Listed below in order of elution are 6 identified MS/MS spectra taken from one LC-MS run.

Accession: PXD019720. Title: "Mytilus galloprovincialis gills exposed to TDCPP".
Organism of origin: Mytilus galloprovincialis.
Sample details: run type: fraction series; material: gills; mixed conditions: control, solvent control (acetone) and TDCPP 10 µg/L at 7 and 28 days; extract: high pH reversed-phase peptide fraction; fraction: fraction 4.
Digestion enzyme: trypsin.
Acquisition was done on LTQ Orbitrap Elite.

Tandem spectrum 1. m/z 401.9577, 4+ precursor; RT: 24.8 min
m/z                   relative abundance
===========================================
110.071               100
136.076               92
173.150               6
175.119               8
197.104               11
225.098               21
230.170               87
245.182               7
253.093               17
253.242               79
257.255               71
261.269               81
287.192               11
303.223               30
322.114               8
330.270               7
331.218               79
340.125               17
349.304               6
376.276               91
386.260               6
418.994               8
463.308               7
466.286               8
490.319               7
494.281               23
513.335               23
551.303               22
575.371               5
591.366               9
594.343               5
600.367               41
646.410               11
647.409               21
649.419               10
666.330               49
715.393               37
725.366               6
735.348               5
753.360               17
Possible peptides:
#1 (+229.16)-TYGDSHDSHK(+229.16) [high]
Modifications: a TMT 6/10/11-plex tag on the N-terminus and a TMT 6/10/11-plex tag on K10
Bond coverage: 9 of 9
What each peak is:
110.071  immonium H
136.076  immonium Y
376.276  y1
230.170  cleaved tag
331.218  b1
666.330  b4
600.367  y3
715.393  y4
303.223  a1
494.281  b2
513.335  y2
551.303  b3
225.098  internal SH
253.093  internal HD
753.360  b5
340.125  internal DSH
197.104  internal SH-CO
466.286  a2
322.114  internal DSH-H2O
725.366  a5
735.348  b5-H2O

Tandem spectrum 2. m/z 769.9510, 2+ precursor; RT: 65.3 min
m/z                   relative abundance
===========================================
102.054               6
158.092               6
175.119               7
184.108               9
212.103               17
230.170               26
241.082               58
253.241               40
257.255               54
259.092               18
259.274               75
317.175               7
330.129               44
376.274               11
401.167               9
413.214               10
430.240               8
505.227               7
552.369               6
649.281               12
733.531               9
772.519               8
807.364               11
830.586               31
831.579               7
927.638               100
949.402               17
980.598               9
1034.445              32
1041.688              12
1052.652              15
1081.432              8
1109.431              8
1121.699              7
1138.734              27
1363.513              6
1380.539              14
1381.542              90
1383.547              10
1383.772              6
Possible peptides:
#1 (+42.01)-SEAAPNPPK(+229.16)K(+229.16) [high]
Modifications: acetylation on the N-terminus, a TMT 6/10/11-plex tag on K9 and a TMT 6/10/11-plex tag on K10
Bond coverage: 8 of 9
From protein: Large ribosomal subunit protein eL33 (MGAL_10B075712, A0A8B6D618)
What each peak is:
927.638  y4
241.082  b2-H2O
330.129  b3
830.586  y3
1138.734  y6
230.170  cleaved tag
259.092  b2
1041.688  y5
376.274  y1
401.167  b4
733.531  y2
1121.699  y6-NH3
102.054  a1
552.369  internal PPK(+229.16)

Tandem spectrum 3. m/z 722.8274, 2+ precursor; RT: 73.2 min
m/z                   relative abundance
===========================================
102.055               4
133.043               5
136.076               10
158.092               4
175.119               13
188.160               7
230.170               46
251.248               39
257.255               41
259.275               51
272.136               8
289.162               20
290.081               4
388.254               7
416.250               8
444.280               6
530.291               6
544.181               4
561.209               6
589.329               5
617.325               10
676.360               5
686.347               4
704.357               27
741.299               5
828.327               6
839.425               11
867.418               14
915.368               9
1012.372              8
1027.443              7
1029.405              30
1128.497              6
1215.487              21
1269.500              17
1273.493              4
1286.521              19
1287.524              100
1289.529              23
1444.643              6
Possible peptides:
#1 (+229.16)-WNSSYC(+57.02)ENR [high]
Modifications: a TMT 6/10/11-plex tag on the N-terminus and carbamidomethylation on C6
Bond coverage: 8 of 8
From protein: IF rod domain-containing protein (MGAL_10B045472, A0A8B6FYZ0)
What each peak is:
230.170  cleaved tag
1029.405  y8
704.357  b4
289.162  y2
867.418  b5
175.119  y1
839.425  a5
136.076  immonium Y
617.325  b3
915.368  y7
1012.372  y8-NH3
272.136  y2-NH3
416.250  b1
388.254  a1
1027.443  b6
1444.643  precursor
828.327  y6
530.291  b2
561.209  y4-NH3
133.043  immonium C(cam)
676.360  a4
741.299  y5
589.329  a3
158.092  y1-NH3
686.347  b4-H2O
102.055  immonium E

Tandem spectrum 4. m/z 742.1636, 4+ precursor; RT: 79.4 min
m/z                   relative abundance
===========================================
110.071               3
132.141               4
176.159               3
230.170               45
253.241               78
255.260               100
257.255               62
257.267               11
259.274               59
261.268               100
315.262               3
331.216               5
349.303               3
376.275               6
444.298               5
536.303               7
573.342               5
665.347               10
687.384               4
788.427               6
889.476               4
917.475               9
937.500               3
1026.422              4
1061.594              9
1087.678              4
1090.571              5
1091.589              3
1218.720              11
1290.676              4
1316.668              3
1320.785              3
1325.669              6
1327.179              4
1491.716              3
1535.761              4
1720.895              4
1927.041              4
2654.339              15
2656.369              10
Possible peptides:
#1 (+229.16)-TLENTEK(+229.16)NEETPVK(+229.16)EC(+57.02)K(+229.16) [fairly high]
Modifications: a TMT 6/10/11-plex tag on the N-terminus, a TMT 6/10/11-plex tag on K7, a TMT 6/10/11-plex tag on K14, carbamidomethylation on C16 and a TMT 6/10/11-plex tag on K17
Bond coverage: 10 of 16
From protein: peptidylprolyl isomerase (MGAL_10B030930, A0A8B6EEC5)
What each peak is:
230.170  cleaved tag
1218.720  y6
665.347  y3
917.475  b6
536.303  y2
376.275  y1
788.427  b5
573.342  b3
331.216  b1
444.298  b2
687.384  b4
889.476  a6

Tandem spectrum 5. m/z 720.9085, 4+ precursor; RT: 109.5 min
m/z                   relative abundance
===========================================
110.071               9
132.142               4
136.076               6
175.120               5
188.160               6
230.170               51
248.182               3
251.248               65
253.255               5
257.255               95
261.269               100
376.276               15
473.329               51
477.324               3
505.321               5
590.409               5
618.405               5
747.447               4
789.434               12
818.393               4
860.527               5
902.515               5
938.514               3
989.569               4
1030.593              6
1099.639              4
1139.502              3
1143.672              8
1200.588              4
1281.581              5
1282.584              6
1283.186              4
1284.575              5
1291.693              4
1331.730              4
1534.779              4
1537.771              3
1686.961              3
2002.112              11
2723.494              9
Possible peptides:
#1 (+229.16)-GGGK(+229.16)EAFGENEK(+229.16)ELELEK(+229.16) [fairly high]
Modifications: a TMT 6/10/11-plex tag on the N-terminus, a TMT 6/10/11-plex tag on K4, a TMT 6/10/11-plex tag on K12 and a TMT 6/10/11-plex tag on K18
Bond coverage: 8 of 17
From protein: Aspartate beta-hydroxylase (MGAL_10B069018, A0A8B6BDF7)
What each peak is:
230.170  cleaved tag
376.276  y1
860.527  y5
618.405  y3
505.321  y2
1534.779  b11
747.447  y4
1291.693  b9
989.569  y6

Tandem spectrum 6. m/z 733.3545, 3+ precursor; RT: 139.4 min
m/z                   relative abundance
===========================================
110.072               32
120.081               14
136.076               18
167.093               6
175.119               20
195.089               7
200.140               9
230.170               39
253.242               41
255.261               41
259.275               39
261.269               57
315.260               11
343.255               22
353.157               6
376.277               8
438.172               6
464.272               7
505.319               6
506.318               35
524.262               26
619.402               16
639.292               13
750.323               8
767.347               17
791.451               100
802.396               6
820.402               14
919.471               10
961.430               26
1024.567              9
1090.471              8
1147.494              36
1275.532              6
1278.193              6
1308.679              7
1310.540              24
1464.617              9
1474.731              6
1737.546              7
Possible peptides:
#1 (+229.16)-LYLDGPYGEGHQDWYR [high]
Modifications: a TMT 6/10/11-plex tag on the N-terminus
Bond coverage: 11 of 15
From protein: NAD(P)H oxidase (H2O2-forming) (MGAL_10B003361, A0A8B6EV54)
What each peak is:
791.451  b5
230.170  cleaved tag
1147.494  y9
506.318  b2
110.072  immonium H
524.262  y3
961.430  y7
343.255  b1
175.119  y1
136.076  immonium Y
767.347  y5
619.402  b3
639.292  y4
315.260  a1
750.323  y5-NH3
1090.471  y8
195.089  internal GH
167.093  internal GH-CO
438.172  internal GHQD